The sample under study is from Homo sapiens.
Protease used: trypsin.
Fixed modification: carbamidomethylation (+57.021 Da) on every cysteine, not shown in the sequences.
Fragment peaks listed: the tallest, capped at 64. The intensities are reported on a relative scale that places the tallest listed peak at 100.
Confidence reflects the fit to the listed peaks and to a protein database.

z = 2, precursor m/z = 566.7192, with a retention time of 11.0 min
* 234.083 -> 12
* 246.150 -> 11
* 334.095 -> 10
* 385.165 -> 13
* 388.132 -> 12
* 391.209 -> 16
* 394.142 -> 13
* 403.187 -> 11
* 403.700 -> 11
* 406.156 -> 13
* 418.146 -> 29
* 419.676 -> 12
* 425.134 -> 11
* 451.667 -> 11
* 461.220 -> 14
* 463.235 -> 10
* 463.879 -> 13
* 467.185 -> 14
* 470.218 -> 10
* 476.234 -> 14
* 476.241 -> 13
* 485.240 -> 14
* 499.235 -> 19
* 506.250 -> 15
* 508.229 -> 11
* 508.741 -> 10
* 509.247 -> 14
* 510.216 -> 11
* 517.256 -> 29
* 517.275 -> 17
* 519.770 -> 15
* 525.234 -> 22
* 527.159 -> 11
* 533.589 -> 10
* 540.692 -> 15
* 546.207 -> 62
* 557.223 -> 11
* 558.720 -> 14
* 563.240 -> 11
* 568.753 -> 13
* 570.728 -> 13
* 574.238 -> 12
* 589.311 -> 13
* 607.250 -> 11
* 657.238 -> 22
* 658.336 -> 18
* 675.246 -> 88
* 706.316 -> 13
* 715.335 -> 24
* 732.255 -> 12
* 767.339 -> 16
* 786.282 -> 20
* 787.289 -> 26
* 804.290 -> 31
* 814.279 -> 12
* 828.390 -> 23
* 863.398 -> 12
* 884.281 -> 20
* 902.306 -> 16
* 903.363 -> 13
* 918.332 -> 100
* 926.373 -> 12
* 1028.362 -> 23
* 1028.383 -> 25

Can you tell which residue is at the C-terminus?
It is arginine (R).

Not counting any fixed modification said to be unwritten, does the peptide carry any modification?
Modified: yes (phosphorylation on Y6).

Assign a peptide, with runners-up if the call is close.
1) DVNEEY(+79.97)GAR (0.99)

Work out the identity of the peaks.
* 394.142 = y6-NH3++
* 546.207 = y4
* 657.238 = y5-H2O
* 675.246 = y5
* 786.282 = y6-H2O
* 804.290 = y6
* 918.332 = y7

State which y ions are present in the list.
y4, y5, y6 and y7.

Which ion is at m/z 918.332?
m/z 918.332 represents y7, namely the last 7 residues (NEEYGAR), charge 1+.

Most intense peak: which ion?
That's y7 at m/z 918.332, in other words the last 7 residues (NEEYGAR), charge 1+.

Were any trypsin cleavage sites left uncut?
No missed cleavages.